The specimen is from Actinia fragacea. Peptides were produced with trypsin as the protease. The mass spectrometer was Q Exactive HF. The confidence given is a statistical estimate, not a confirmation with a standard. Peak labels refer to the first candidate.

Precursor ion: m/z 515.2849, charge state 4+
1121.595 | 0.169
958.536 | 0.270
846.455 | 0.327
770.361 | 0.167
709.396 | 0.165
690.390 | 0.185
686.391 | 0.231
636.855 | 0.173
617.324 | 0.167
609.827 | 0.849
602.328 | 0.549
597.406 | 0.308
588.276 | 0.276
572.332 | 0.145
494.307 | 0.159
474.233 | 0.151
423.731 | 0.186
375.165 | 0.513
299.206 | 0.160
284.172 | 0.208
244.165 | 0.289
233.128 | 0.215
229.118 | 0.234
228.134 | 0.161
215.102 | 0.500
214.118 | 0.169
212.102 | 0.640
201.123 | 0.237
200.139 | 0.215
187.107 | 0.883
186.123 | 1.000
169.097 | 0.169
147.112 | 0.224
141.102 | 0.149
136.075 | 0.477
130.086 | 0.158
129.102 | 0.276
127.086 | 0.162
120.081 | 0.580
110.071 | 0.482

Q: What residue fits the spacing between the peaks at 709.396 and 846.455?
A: The gap is 137.059, which matches histidine (H), residue mass 137.059.

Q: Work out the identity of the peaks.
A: immonium H at 110.07 | y1-H2O at 129.10 | y1-NH3 at 130.09 | immonium Y at 136.08 | y1 at 147.11 | a2 at 186.12 | b2 at 214.12 | y2 at 284.17 | PNY internal at 375.17 | y7²⁺ at 423.73 | VPNY internal at 474.23 | y4 at 494.31 | y10²⁺ at 572.33 | b5 at 588.28 | y11²⁺ at 636.86 | y12²⁺ at 686.39 | y6 at 709.40 | y7 at 846.46

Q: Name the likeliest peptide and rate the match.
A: NVPNYVVELAIHNTPIHK (prob. 99%)